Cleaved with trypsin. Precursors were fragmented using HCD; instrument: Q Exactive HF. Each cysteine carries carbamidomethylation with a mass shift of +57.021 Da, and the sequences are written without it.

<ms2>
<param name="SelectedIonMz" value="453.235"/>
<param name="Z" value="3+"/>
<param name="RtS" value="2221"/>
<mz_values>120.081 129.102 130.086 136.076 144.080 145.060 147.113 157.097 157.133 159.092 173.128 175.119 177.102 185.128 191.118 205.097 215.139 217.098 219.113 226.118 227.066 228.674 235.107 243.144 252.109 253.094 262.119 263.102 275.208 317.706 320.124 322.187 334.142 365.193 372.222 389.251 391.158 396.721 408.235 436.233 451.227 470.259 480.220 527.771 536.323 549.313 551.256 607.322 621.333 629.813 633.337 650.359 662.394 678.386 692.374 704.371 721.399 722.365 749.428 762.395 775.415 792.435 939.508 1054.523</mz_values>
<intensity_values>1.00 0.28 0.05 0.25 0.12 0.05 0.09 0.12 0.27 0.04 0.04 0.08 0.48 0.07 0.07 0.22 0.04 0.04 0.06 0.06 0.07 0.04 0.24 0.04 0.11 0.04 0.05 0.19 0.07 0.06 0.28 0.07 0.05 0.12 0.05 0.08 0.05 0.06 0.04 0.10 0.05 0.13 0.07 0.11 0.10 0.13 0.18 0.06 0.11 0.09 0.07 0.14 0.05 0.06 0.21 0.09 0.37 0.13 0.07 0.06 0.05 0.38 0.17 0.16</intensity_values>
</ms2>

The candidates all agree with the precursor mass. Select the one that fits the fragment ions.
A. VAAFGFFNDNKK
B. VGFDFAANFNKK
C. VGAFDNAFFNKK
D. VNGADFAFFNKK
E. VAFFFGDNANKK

B, that is, VGFDFAANFNKK. The b and y ion matches total 4 for A, 14 for B, 6 for C, 5 for D and 4 for E.

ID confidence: 0.99
Labelled peaks:
mz,ion
120.081,immonium F
177.102,internal GF-CO
792.435,y(7)
721.399,y(6)
320.124,internal GFD
129.102,a(2)
235.107,internal FD-CO
205.097,internal GF
263.102,internal FD
939.508,y(8)
1054.523,y(9)
650.359,y(5)
470.259,y(8)²⁺
157.097,b(2)
527.771,y(9)²⁺
536.323,y(4)
629.813,y(11)²⁺
147.113,y(1)
704.371,y(6)-NH3
389.251,y(3)
275.208,y(2)
633.337,y(5)-NH3
191.118,internal FA-CO
219.113,internal FA
396.721,y(7)²⁺
130.086,y(1)-NH3
775.415,y(7)-NH3
334.142,internal DFA
372.222,y(3)-NH3
262.119,internal NF
243.144,internal NK